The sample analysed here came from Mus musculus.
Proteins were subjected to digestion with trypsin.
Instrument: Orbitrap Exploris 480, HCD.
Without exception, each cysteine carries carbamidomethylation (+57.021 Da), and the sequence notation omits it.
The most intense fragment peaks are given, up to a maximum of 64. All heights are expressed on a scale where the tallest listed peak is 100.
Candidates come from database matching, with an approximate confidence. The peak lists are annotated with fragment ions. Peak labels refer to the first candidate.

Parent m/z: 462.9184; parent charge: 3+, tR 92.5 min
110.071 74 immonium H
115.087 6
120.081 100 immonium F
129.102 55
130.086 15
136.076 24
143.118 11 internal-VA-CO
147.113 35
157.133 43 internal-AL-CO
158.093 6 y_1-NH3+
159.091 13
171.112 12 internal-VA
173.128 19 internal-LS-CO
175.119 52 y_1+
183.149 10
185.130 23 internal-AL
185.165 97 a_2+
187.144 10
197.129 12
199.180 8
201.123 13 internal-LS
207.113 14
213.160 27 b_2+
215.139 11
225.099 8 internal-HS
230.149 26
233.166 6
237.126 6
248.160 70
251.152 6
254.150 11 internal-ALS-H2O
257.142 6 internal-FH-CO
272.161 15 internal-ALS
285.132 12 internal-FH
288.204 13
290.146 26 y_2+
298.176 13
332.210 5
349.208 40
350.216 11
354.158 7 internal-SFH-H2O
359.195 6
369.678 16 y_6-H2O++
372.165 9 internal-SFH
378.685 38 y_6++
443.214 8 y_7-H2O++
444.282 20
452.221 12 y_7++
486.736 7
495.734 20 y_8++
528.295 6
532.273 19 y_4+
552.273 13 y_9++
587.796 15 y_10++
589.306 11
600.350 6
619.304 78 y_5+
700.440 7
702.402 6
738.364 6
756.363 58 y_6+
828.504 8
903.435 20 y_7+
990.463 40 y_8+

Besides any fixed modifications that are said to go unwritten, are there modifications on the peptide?
No, nothing to report.

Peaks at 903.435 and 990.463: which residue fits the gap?
Difference 87.028, in line with serine (S) (residue mass 87.032).

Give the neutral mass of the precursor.
1385.733 Da, where the mass equals 3 times (m/z − 1.00728).

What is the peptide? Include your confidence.
LVALSFHSLEDR
Confidence: confident